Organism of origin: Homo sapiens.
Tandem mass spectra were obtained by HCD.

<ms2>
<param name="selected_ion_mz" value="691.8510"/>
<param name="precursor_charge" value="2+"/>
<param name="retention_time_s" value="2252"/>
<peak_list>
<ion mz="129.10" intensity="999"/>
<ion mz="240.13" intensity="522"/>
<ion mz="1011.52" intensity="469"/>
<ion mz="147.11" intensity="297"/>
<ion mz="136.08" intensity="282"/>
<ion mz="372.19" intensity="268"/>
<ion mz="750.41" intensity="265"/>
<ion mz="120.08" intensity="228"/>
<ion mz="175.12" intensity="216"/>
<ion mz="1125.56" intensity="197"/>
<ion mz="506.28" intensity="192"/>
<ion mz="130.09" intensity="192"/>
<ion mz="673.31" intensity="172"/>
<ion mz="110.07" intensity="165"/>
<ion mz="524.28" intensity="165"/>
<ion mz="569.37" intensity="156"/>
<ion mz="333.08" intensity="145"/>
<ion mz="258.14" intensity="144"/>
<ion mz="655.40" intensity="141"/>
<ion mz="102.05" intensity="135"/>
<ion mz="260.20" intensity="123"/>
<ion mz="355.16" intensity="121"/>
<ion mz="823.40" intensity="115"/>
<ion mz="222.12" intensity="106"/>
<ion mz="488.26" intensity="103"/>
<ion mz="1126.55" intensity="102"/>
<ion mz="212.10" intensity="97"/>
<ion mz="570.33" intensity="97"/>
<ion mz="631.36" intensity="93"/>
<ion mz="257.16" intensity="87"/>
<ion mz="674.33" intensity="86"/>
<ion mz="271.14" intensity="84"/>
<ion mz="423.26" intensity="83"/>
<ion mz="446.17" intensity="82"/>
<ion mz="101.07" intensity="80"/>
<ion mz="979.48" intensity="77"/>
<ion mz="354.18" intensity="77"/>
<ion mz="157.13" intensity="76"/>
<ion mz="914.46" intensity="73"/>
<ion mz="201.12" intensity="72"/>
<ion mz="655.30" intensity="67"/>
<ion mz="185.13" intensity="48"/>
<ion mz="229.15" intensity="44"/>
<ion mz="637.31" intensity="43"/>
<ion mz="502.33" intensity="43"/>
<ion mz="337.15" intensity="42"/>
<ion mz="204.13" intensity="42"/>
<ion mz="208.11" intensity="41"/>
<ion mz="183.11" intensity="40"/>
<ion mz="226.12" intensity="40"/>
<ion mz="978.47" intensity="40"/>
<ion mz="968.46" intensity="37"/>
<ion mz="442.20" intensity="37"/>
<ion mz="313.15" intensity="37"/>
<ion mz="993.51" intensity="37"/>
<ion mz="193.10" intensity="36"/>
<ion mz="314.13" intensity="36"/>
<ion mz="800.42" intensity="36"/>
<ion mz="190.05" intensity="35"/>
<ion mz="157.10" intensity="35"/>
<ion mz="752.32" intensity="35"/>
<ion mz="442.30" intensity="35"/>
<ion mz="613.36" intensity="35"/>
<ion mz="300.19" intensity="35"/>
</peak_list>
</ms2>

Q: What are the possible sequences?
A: EKNPNTEFYLK - almost certain

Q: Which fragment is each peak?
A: 147.11: y1 | 260.20: y2 | 423.26: y3 | 570.33: y4 | 800.42: y6 | 914.46: y7 | 1011.52: y8 | 1125.56: y9 | 258.14: b2 | 372.19: b3 | 129.10: y1-H2O | 130.09: y1-NH3 | 993.51: y8-H2O | 240.13: b2-H2O | 354.18: b3-H2O | 355.16: b3-NH3 | 102.05: a1 | 212.10: internal NP | 313.15: internal PNT | 442.20: internal PNTE | 120.08: imm(F) | 136.08: imm(Y)

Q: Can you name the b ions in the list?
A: b2 and b3.

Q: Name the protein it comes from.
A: Cytochrome P450 2A13 (CYP2A13, Q16696), residues 279 to 289 (other genes whose proteins hold it: 2).

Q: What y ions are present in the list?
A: y1, y2, y3, y4, y6, y7, y8 and y9.

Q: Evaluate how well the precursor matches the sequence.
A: That is an error of -0.2 ppm, since the calculated m/z is 691.8512.